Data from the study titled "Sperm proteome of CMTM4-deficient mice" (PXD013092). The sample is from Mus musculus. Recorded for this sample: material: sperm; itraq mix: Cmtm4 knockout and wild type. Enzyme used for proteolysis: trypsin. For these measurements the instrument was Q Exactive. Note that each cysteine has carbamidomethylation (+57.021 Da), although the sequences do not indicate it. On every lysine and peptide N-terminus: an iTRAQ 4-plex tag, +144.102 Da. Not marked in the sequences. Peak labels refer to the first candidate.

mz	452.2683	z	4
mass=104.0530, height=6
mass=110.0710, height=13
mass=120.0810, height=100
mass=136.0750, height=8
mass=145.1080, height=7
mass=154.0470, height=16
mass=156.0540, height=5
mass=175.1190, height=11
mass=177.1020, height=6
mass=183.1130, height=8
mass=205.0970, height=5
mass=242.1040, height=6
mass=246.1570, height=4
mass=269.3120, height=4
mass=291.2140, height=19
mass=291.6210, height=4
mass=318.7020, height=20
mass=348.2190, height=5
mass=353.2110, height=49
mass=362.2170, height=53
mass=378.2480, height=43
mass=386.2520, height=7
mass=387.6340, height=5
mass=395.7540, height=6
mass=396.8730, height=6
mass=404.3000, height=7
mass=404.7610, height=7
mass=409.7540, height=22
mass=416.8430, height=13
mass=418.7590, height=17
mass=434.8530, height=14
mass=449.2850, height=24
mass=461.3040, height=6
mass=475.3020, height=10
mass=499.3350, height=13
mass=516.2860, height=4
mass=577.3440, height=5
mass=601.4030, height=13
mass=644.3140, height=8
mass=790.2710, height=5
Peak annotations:
291.2140	y(1) +K
378.2480	y(2) +S
449.2850	y(3) +A
386.2520	b(3) +IGA
499.3350	b(4) +I
318.7020	b(5)²⁺ +H
362.2170	b(6)²⁺ +S
418.7590	b(7)²⁺ +L
475.3020	b(8)²⁺ +I
577.3440	b(10)²⁺ +FG
353.2110	b(6)-H2O²⁺
409.7540	b(7)-H2O²⁺
177.1020	internal-FG-CO
205.0970	internal-FG
110.0710	H immonium
120.0810	F immonium
145.1080	whole tag
Rank 1: IGAIHSLIFGGFASK
How sure: almost certain, 99%
PTMs: only the fixed ones; Precursor mass error: -0.1 ppm; Bond coverage: 10 of 14; Organism: Mus musculus; Neutral mass: 1805.044 Da